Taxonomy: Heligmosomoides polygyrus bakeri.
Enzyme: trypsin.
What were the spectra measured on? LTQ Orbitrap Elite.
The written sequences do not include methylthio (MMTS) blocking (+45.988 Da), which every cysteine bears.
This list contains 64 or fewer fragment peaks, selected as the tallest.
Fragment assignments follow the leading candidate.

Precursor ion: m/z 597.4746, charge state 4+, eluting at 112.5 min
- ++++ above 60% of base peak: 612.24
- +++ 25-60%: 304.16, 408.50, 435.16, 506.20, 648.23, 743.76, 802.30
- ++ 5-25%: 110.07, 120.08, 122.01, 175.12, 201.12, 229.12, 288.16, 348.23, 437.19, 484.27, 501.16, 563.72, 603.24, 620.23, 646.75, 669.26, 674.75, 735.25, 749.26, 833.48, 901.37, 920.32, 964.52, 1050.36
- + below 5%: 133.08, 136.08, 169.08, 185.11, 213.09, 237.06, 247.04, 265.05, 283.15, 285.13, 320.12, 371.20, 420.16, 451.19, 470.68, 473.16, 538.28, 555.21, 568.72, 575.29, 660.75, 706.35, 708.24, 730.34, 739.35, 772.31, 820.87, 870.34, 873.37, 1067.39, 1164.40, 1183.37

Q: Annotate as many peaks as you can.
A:
- 110.07: H immonium
- 120.08: F immonium
- 175.12: y(1)
- 213.09: int(PD)
- 285.13: int(HF)
- 304.16: y(2)
- 408.50: y(10)+++
- 420.16: y(6)++
- 451.19: b(8)++
- 470.68: y(7)++
- 473.16: a(4)
- 501.16: b(4)
- 506.20: y(8)++
- 555.21: y(9)-NH3++
- 563.72: y(9)++
- 568.72: y(19)++++
- 575.29: y(4)
- 612.24: y(10)++
- 620.23: a(5)
- 648.23: b(5)
- 660.75: y(11)-NH3++
- 669.26: y(11)++
- 735.25: y(12)-NH3++
- 743.76: y(12)++
- 802.30: b(7)
- 870.34: y(15)++
- 873.37: a(8)
- 901.37: b(8)
- 1050.36: b(9)
- 1164.40: b(10)

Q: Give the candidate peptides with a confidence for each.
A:
1) DCVHFPGVCNPDATCDRDER: 99%